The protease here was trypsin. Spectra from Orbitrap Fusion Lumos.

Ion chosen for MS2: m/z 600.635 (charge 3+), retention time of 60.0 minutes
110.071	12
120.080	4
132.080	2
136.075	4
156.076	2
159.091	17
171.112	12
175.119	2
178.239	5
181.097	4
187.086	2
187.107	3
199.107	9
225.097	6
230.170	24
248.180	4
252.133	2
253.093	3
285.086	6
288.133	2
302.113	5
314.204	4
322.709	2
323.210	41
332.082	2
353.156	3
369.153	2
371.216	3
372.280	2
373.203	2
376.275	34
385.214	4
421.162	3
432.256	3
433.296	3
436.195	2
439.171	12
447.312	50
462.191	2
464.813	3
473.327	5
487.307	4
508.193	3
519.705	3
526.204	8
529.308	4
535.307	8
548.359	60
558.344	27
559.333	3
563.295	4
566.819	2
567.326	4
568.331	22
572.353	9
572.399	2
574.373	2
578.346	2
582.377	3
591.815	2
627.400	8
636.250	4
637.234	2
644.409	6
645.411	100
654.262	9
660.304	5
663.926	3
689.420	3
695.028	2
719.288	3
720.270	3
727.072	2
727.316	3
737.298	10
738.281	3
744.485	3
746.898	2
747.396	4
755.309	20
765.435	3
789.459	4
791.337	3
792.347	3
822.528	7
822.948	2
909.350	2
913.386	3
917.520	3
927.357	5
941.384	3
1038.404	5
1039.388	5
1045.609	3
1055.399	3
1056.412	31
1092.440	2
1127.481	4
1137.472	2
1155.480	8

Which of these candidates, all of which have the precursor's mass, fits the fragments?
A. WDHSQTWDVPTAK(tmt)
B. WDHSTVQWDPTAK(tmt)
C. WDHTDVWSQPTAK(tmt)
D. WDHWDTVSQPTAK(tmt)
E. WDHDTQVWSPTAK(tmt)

Best fit: A

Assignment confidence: 99%
Labelled peaks: 110.071 (Imm-H); 159.091 (Imm-W); 171.112 (internal PT-CO); 181.097 (internal PT-H2O); 199.107 (internal PT); 225.097 (internal HS); 230.170 (intact tag); 253.093 (internal DH); 288.133 (internal TW); 302.113 (b2); 314.204 (y4-H2O 2+); 323.210 (y4 2+); 353.156 (internal HSQ); 369.153 (b6-H2O 2+); 376.275 (y1); 421.162 (b3-H2O); 439.171 (b3); 447.312 (y2); 462.191 (b7-H2O 2+); 508.193 (b4-H2O); 519.705 (b8-H2O 2+); 526.204 (b4); 548.359 (y3); 627.400 (y4-H2O); 636.250 (b5-H2O); 637.234 (b5-NH3); 645.411 (y4); 654.262 (b5); 727.316 (a6); 737.298 (b6-H2O); 738.281 (b6-NH3); 744.485 (y5); 755.309 (b6); 941.384 (b7); 1038.404 (b8-H2O); 1039.388 (b8-NH3); 1056.412 (b8); 1127.481 (a9); 1137.472 (b9-H2O); 1155.480 (b9)